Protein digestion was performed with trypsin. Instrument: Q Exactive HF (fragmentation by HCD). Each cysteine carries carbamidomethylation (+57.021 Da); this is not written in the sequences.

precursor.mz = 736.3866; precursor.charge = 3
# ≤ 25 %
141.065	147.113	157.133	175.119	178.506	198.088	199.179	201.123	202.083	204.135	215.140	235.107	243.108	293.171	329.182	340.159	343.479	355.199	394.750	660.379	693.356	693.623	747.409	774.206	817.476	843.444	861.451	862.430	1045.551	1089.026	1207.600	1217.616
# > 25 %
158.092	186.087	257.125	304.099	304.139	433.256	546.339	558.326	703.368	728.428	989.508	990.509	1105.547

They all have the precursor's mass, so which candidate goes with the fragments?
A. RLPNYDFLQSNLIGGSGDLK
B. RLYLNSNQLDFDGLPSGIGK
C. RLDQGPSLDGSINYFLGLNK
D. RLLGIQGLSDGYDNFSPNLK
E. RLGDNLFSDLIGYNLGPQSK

B.

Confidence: very high
Matched peaks: y1 (147.113), internal NS (202.083), y2 (204.135), internal NQ (243.108), b3 (433.256), b4 (546.339), y6 (558.326), b5 (660.379), y8 (728.428), b6 (747.409), y9 (843.444), b7 (861.451), b8 (989.508), y10 (990.509), y11 (1105.547), b10 (1217.616)